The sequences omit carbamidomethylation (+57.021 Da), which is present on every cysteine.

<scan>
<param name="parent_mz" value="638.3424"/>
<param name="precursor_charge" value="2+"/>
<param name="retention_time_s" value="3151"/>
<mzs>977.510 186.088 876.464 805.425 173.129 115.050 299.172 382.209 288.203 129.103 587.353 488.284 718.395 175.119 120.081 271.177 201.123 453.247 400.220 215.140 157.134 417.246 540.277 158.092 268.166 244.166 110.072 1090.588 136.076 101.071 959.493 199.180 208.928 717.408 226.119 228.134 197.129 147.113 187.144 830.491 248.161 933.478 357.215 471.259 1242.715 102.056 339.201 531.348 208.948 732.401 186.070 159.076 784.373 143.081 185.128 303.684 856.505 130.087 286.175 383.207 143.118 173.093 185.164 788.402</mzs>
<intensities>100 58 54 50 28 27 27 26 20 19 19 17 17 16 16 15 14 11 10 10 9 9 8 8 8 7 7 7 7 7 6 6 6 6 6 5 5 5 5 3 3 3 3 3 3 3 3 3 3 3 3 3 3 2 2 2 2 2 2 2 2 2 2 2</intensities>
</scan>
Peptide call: [Carbamyl]-AAITASMVAELR
Confidence: 85%
Elemental formula: C53H94N16O18S | Share of listed intensity explained: 76% | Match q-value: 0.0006 | Order taken from the database: none
Fragment ions: {"y9": 977.510, "b2": 186.088, "y8": 876.464, "y7": 805.425, "b1": 115.050, "b3": 299.172, "b4-H2O": 382.209, "y2": 288.203, "y5": 587.353, "y4": 488.284, "y6": 718.395, "y1": 175.119, "a3": 271.177, "b5-H2O": 453.247, "b4": 400.220, "internal IT": 215.140, "internal AI-CO": 157.134, "y3": 417.246, "b6-H2O": 540.277, "a2": 158.092, "internal AIT-H2O": 268.166, "y10": 1090.588, "y9-H2O": 959.493, "internal IT-H2O": 197.129, "internal IT-CO": 187.144, "internal AITA": 357.215, "b5": 471.259, "imm(E)": 102.056, "internal AS": 159.076, "internal AI": 185.128, "internal AIT": 286.175, "internal TA": 173.093, "b8": 788.402}

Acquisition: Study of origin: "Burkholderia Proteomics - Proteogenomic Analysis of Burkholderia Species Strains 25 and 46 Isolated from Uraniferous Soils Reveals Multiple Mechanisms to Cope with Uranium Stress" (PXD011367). Source species: Burkholderia sp. H5.7(2011). Conditions of this sample: strain: SRS-46; genome: SAMN08567954; material: cells; treatment: uranyl nitrate; dose: 1000 µM uranium; time: 1 day; medium: 4 M medium with 0.04% yeast extract. The digestion used trypsin. The instrument used was Q Exactive.